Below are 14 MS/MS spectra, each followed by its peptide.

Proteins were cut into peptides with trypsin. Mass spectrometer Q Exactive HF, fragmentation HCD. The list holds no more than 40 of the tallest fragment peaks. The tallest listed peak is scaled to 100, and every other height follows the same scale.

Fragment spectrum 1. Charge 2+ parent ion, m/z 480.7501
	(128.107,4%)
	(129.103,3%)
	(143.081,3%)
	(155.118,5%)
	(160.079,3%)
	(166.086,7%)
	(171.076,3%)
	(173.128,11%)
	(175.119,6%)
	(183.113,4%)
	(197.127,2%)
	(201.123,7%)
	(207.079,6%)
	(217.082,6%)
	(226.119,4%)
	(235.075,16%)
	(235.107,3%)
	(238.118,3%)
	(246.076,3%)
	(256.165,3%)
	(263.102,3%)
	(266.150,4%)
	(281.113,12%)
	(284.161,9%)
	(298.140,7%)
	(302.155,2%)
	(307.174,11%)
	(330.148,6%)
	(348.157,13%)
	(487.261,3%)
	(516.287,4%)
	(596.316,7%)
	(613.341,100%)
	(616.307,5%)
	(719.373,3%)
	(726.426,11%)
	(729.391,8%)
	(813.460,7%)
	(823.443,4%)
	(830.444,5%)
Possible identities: {"M[Oxidation]SIPNNLR": 0.99}
Precursor mass error: -0.2 ppm | Cleavages seen: 5 of 7 | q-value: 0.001
Explained peaks:
* 171.076 = b2-CH4SO
* 173.128 = int. SI-CO
* 175.119 = y1
* 183.113 = int. SI-H2O
* 201.123 = int. SI
* 207.079 = a2
* 235.075 = b2
* 284.161 = b3-CH4SO
* 307.174 = y5++
* 330.148 = b3-H2O
* 348.157 = b3
* 516.287 = y4
* 596.316 = y5-NH3
* 613.341 = y5
* 726.426 = y6
* 813.460 = y7

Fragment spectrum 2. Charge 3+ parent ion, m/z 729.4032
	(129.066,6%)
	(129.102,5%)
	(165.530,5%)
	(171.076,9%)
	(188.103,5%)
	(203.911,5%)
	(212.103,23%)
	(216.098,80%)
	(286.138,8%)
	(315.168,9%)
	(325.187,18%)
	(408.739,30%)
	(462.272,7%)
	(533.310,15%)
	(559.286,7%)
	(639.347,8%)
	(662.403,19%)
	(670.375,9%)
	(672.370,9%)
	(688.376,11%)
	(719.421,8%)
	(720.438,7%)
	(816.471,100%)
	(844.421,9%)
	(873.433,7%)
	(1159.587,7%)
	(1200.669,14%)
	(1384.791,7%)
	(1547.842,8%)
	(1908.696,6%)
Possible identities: {"TNVPNIYAIGDIVPGPPLAHK": 0.90}
Precursor mass error: -0.8 ppm | Cleavages seen: 9 of 20 | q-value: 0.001
Explained peaks:
* 129.102 = y1-H2O
* 188.103 = a2
* 212.103 = int. PN
* 216.098 = b2
* 286.138 = int. IGD
* 315.168 = b3
* 325.187 = int. PNI
* 408.739 = y8++
* 462.272 = int. PGPPL
* 533.310 = int. PGPPLA
* 559.286 = int. PNIYA
* 639.347 = b6
* 662.403 = y6
* 672.370 = int. PNIYAI
* 719.421 = y7
* 816.471 = y8
* 873.433 = b8
* 1200.669 = y12
* 1384.791 = y14
* 1547.842 = y15

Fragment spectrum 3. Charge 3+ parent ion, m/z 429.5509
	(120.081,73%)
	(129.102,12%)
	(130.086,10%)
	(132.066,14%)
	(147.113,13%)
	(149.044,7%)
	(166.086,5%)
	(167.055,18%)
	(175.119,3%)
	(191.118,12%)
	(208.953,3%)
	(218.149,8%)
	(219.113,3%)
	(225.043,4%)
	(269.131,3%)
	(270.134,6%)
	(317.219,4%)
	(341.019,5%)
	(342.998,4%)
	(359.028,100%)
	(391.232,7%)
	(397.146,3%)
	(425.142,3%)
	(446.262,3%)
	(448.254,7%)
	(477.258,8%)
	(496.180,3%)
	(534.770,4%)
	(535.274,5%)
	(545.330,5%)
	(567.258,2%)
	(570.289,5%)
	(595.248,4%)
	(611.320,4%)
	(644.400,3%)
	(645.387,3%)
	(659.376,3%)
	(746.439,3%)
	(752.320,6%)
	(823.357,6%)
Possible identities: {"FADGDHVVEVAK": 0.99}
Precursor mass error: +0.5 ppm | Cleavages seen: 10 of 11 | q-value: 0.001
Explained peaks:
* 120.081 = imm. F
* 129.102 = y1-H2O
* 130.086 = y1-NH3
* 147.113 = y1
* 191.118 = a2
* 218.149 = y2
* 219.113 = b2
* 317.219 = y3
* 391.232 = y7++
* 425.142 = int. DGDH
* 446.262 = y4
* 477.258 = y9++
* 534.770 = y10++
* 535.274 = y10++ M+1
* 545.330 = y5
* 570.289 = y11++
* 644.400 = y6

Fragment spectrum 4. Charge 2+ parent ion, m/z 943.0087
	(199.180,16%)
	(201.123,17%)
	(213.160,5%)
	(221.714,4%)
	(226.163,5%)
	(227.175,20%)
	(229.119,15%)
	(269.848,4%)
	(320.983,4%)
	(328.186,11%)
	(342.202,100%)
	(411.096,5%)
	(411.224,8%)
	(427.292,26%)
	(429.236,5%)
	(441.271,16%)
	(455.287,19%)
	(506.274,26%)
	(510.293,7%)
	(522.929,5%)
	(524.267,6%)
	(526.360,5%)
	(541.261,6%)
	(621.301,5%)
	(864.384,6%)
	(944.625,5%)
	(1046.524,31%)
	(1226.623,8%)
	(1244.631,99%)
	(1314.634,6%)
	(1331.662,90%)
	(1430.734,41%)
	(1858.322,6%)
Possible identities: {"LIDIVSPTPQTVDSLMR": 0.99}
Precursor mass error: +0.1 ppm | Cleavages seen: 8 of 16 | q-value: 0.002
Explained peaks:
* 199.180 = a2
* 201.123 = int. TV
* 213.160 = int. IV
* 227.175 = b2
* 229.119 = int. ID
* 328.186 = int. DIV
* 342.202 = b3
* 427.292 = a4
* 441.271 = int. IDIV
* 455.287 = b4
* 506.274 = y4
* 541.261 = int. PQTVD
* 621.301 = y5
* 1046.524 = y9
* 1226.623 = y11-H2O
* 1244.631 = y11
* 1314.634 = y12-NH3
* 1331.662 = y12
* 1430.734 = y13

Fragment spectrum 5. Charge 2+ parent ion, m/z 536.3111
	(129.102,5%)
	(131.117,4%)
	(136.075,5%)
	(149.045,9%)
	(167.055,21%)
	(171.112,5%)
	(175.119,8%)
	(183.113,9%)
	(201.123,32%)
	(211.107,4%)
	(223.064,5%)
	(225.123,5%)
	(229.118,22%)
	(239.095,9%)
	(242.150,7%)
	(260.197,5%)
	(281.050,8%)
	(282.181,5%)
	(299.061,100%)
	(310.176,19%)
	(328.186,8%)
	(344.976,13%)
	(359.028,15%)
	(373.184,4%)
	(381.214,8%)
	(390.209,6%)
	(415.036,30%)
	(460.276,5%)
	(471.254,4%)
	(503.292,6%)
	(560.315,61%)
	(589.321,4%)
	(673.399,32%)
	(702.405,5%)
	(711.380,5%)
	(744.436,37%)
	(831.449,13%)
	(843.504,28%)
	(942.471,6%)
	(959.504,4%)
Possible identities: {"EVVAIGISQR": 0.99}
Precursor mass error: -0.7 ppm | Cleavages seen: 7 of 9 | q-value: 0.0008
Explained peaks:
* 171.112 = int. VA
* 175.119 = y1
* 201.123 = a2
* 211.107 = b2-H2O
* 229.118 = b2
* 242.150 = int. AIG
* 310.176 = b3-H2O
* 328.186 = b3
* 373.184 = y3-NH3
* 381.214 = b4-H2O
* 390.209 = y3
* 503.292 = y4
* 560.315 = y5
* 673.399 = y6
* 744.436 = y7
* 843.504 = y8

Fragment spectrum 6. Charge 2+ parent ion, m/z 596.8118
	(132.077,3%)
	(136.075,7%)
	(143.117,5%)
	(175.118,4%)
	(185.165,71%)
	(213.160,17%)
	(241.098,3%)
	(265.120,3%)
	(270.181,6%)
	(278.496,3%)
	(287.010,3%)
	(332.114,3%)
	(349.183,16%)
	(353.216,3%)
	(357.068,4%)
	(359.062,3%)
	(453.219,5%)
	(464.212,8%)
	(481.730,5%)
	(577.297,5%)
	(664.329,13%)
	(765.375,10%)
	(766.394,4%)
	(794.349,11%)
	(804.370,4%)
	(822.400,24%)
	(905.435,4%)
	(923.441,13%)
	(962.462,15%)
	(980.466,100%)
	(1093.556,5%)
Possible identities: {"VIGTGTSLDSSR": 0.99}
Precursor mass error: -0.4 ppm | Cleavages seen: 10 of 11 | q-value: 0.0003
Explained peaks:
* 175.118 = y1
* 185.165 = a2
* 213.160 = b2
* 270.181 = b3
* 349.183 = y3
* 353.216 = b4-H2O
* 453.219 = y9-H2O++
* 464.212 = y4
* 481.730 = y10-H2O++
* 577.297 = y5
* 664.329 = y6
* 765.375 = y7
* 822.400 = y8
* 905.435 = y9-H2O
* 923.441 = y9
* 962.462 = y10-H2O
* 980.466 = y10
* 1093.556 = y11

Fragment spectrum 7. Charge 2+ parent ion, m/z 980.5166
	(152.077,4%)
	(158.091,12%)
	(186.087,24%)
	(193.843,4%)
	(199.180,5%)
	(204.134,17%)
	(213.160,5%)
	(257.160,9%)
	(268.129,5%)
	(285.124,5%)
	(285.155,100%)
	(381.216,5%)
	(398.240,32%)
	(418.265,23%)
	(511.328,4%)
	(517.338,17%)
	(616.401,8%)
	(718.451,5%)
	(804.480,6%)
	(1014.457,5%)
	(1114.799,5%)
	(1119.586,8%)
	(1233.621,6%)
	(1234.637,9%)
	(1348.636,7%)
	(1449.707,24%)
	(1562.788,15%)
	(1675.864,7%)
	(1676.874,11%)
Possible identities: {"NAVIITDNGEESTVVTLGK": 0.99}
Precursor mass error: +1.3 ppm | Cleavages seen: 11 of 18 | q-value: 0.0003
Explained peaks:
* 158.091 = a2
* 186.087 = b2
* 204.134 = y2
* 213.160 = int. VI
* 257.160 = a3
* 268.129 = b3-NH3
* 285.155 = b3
* 381.216 = b4-NH3
* 398.240 = b4
* 418.265 = y4
* 511.328 = b5
* 517.338 = y5
* 616.401 = y6
* 804.480 = y8
* 1119.586 = y11
* 1233.621 = y12
* 1449.707 = y14
* 1562.788 = y15
* 1675.864 = y16
* 1676.874 = y16 M+1

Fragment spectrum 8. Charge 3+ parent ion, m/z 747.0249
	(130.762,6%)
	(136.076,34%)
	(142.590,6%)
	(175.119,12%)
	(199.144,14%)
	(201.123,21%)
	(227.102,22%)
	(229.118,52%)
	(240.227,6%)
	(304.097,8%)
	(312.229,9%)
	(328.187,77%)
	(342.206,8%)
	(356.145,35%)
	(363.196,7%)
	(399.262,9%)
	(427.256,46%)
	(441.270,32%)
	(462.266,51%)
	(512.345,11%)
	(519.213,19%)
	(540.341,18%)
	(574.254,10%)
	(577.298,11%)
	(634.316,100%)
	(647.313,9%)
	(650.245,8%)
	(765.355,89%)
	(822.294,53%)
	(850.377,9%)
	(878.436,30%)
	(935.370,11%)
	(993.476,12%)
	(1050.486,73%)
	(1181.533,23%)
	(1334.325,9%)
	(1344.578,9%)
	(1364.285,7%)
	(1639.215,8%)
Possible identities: {"VEVVIPEEYMGDIMGDVTSR": 0.99}
Precursor mass error: -0.9 ppm | Cleavages seen: 15 of 19 | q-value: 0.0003
Explained peaks:
* 136.076 = imm. Y
* 175.119 = y1
* 199.144 = int. VV
* 201.123 = a2
* 227.102 = int. PE
* 229.118 = b2
* 304.097 = int. MGD
* 312.229 = int. VVI
* 328.187 = b3
* 356.145 = int. PEE
* 363.196 = y3
* 399.262 = a4
* 427.256 = b4
* 441.270 = int. EVVI
* 462.266 = y4
* 512.345 = a5
* 540.341 = b5
* 577.298 = y5
* 634.316 = y6
* 650.245 = int. PEEYM
* 765.355 = y7
* 850.377 = y15++
* 878.436 = y8
* 993.476 = y9
* 1050.486 = y10
* 1181.533 = y11
* 1344.578 = y12

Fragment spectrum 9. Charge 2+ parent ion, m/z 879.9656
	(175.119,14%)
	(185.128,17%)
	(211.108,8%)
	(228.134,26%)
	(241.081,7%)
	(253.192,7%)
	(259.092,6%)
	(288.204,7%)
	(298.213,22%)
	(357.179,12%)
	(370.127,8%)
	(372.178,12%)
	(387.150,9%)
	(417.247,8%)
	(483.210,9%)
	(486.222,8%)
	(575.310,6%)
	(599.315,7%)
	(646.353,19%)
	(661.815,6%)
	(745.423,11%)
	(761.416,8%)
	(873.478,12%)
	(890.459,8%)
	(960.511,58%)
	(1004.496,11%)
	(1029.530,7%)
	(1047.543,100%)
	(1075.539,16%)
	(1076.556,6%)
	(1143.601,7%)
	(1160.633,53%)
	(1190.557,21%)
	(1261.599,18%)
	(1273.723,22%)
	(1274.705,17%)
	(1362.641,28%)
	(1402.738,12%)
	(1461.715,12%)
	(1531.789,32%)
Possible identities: {"ALIVTADANESVELSAR": 0.99}
Precursor mass error: +0.4 ppm | Cleavages seen: 11 of 16 | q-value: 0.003
Explained peaks:
* 175.119 = y1
* 185.128 = b2
* 298.213 = b3
* 575.310 = y5
* 761.416 = y7
* 890.459 = y8
* 1004.496 = y9
* 1075.539 = y10
* 1190.557 = y11
* 1261.599 = y12
* 1362.641 = y13
* 1461.715 = y14

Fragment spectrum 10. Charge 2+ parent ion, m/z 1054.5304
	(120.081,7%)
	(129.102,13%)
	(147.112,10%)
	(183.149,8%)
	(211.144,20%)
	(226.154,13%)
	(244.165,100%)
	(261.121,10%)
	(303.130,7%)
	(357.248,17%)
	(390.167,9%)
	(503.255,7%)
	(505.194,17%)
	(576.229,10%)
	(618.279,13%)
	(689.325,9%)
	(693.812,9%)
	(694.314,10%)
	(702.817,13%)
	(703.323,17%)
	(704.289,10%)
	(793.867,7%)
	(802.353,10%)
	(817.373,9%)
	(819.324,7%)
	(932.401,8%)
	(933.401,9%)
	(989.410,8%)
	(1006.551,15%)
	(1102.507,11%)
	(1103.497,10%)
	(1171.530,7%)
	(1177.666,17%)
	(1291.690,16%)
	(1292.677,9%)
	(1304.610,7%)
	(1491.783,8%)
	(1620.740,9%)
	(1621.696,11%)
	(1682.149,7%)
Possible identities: {"LPYEDAQDGISNTFSIIPK": 0.98}
Precursor mass error: -0.5 ppm | Cleavages seen: 11 of 18 | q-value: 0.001
Explained peaks:
* 120.081 = imm. F
* 129.102 = y1-H2O
* 147.112 = y1
* 183.149 = a2
* 211.144 = b2
* 226.154 = y2-H2O
* 244.165 = y2
* 261.121 = int. PY
* 303.130 = int. SNT
* 357.248 = y3
* 390.167 = int. PYE
* 503.255 = b4
* 505.194 = int. PYED
* 576.229 = int. PYEDA
* 618.279 = b5
* 689.325 = b6
* 704.289 = int. PYEDAQ
* 817.373 = b7
* 932.401 = b8
* 933.401 = b8 M+1
* 989.410 = b9
* 1006.551 = y9
* 1102.507 = b10
* 1171.530 = b11-H2O
* 1291.690 = y12
* 1620.740 = b15-H2O
* 1621.696 = b15-NH3

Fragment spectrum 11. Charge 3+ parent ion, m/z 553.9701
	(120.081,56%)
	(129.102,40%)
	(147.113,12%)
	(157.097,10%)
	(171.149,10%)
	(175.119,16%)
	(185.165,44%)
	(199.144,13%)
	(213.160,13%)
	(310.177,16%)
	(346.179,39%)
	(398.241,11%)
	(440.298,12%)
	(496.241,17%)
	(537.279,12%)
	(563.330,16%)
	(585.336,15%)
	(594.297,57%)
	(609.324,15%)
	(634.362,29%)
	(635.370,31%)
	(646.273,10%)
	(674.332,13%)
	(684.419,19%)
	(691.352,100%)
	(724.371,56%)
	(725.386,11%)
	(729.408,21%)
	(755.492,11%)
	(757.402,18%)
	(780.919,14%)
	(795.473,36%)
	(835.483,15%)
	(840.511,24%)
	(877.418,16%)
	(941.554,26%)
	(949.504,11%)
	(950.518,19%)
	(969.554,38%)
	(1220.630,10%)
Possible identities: {"VIARPFVGEPGNFTR": 0.99}
Precursor mass error: -0.5 ppm | Cleavages seen: 10 of 14 | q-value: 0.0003
Explained peaks:
* 120.081 = imm. F
* 129.102 = int. VG-CO
* 157.097 = int. VG
* 175.119 = y1
* 185.165 = a2
* 213.160 = b2
* 346.179 = y6++
* 440.298 = b4
* 537.279 = y4
* 594.297 = y5
* 674.332 = y6-NH3
* 684.419 = b6
* 691.352 = y6
* 724.371 = y13++
* 780.919 = y14++
* 840.511 = b8
* 877.418 = y8
* 941.554 = a9
* 969.554 = b9

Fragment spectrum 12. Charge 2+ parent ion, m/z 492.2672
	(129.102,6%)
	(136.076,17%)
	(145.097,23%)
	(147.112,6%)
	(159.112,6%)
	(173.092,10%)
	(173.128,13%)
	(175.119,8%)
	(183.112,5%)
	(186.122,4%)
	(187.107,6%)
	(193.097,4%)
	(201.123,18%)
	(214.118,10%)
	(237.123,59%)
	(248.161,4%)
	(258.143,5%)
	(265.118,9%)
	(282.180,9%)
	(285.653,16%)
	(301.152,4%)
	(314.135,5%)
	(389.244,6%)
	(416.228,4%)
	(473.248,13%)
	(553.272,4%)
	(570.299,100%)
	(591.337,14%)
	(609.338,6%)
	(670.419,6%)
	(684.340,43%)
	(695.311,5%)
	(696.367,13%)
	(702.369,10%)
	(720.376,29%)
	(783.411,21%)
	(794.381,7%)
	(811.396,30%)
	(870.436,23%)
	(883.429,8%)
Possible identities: {"LSVNPGSGPR": 0.99}
Precursor mass error: +0.3 ppm | Cleavages seen: 7 of 9 | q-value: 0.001
Explained peaks:
* 159.112 = int. SV-CO
* 173.128 = a2
* 175.119 = y1
* 183.112 = b2-H2O
* 186.122 = int. VN-CO
* 187.107 = int. SV
* 201.123 = b2
* 214.118 = int. VN
* 237.123 = y5++
* 282.180 = b3-H2O
* 285.653 = y6++
* 301.152 = int. SVN
* 416.228 = y4
* 473.248 = y5
* 553.272 = y6-NH3
* 570.299 = y6
* 684.340 = y7
* 783.411 = y8
* 870.436 = y9

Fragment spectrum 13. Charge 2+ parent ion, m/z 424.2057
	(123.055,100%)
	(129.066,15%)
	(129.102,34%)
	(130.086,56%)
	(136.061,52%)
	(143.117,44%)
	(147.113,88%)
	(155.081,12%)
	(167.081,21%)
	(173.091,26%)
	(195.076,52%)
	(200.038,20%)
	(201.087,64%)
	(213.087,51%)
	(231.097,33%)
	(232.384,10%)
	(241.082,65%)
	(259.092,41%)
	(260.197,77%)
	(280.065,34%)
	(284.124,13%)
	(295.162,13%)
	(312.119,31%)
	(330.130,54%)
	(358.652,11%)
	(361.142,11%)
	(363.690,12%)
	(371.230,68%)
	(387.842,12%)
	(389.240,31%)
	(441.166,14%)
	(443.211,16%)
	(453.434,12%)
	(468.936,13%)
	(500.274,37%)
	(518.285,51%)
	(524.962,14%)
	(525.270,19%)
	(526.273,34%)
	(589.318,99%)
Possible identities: {"EEAEEIK": 0.95}
Precursor mass error: -0.3 ppm | Cleavages seen: 5 of 6 | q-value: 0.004
Explained peaks:
* 129.102 = y1-H2O
* 130.086 = y1-NH3
* 147.113 = y1
* 173.091 = int. EA-CO
* 201.087 = int. EA
* 231.097 = a2
* 241.082 = b2-H2O
* 259.092 = b2
* 260.197 = y2
* 295.162 = y5++
* 312.119 = b3-H2O
* 330.130 = b3
* 371.230 = y3-H2O
* 389.240 = y3
* 441.166 = b4-H2O
* 443.211 = int. AEEI
* 500.274 = y4-H2O
* 518.285 = y4
* 589.318 = y5

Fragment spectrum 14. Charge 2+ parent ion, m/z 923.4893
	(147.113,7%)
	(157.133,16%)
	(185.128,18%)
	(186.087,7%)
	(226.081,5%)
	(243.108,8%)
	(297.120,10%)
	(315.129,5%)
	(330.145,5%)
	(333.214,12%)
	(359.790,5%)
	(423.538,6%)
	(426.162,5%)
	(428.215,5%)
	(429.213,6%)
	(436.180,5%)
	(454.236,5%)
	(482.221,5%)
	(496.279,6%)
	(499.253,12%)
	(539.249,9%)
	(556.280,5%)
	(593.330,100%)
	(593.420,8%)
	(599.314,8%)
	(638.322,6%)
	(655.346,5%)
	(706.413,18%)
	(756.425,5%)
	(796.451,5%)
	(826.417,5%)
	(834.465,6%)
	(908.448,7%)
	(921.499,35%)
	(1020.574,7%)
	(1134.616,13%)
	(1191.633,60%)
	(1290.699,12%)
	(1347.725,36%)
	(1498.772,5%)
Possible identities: {"ALENAGVGNVSQLPYSVK": 0.99}
Precursor mass error: +0.4 ppm | Cleavages seen: 14 of 17 | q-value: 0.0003
Explained peaks:
* 147.113 = y1
* 157.133 = a2
* 185.128 = b2
* 186.087 = int. NA
* 243.108 = int. NAG
* 297.120 = int. ENA-H2O
* 315.129 = int. ENA
* 333.214 = y3
* 428.215 = b4
* 482.221 = b5-NH3
* 496.279 = y4
* 499.253 = b5
* 539.249 = b6-NH3
* 556.280 = b6
* 593.330 = y5
* 638.322 = b7-NH3
* 655.346 = b7
* 706.413 = y6
* 826.417 = b9
* 834.465 = y7
* 908.448 = b10-NH3
* 921.499 = y8
* 1020.574 = y9
* 1134.616 = y10
* 1191.633 = y11
* 1290.699 = y12
* 1347.725 = y13